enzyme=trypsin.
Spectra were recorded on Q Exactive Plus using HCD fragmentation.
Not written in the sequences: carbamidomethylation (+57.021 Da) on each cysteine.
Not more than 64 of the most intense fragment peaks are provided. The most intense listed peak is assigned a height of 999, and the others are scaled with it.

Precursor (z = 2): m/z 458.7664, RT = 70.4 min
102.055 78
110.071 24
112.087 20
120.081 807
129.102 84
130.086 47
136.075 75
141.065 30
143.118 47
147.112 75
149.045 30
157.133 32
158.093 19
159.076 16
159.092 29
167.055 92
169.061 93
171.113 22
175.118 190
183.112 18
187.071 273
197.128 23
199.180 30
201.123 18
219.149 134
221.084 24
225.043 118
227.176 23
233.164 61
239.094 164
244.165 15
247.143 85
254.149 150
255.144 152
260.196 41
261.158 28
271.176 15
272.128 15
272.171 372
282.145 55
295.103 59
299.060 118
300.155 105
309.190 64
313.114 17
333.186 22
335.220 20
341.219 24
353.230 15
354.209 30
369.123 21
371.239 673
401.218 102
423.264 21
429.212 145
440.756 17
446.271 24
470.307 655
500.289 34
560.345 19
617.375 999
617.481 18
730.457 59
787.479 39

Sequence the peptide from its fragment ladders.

Since the precursor at m/z 458.7664 has charge 2+, its neutral mass is 915.518 Da.

The y ions, taken from the C-terminus, build up from water plus a proton (19.018):
y1 175.118: +156.100 = R
y2 272.171: +97.053 = P
y3 371.239: +99.068 = V
y4 470.307: +99.068 = V
y5 617.375: +147.068 = F
y6 730.457: +113.082 = L/I
y7 787.479: +57.022 = G
What is left from the last y ion to MH+: 129.05 = E

b ions read from the N-terminal end; the starting point is a proton (1.007):
b(n) 187.071: +186.064 = perhaps W, or A + D, or E + G (order unknown)
b(n) 300.155: +113.084 = L/I

The peptide matched here is EGIFVVPR; its mass is calculated as 915.518 Da. The ladders do not distinguish L from I.

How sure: almost certain
Ions assigned: 175.118: y1 | 272.171: y2 | 371.239: y3 | 470.307: y4 | 617.375: y5 | 309.190: y5^2 | 730.457: y6 | 787.479: y7 | 187.071: b2 | 300.155: b3 | 158.093: y1-NH3 | 255.144: y2-NH3 | 353.230: y3-H2O | 354.209: y3-NH3 | 169.061: b2-H2O | 282.145: b3-H2O | 429.212: b4-H2O | 102.055: a1 | 159.076: a2 | 143.118: internal GI-CO | 171.113: internal GI | 197.128: internal VP | 219.149: internal FV-CO | 233.164: internal IF-CO | 247.143: internal FV | 261.158: internal IF | 112.087: R-NH3 immonium | 120.081: F immonium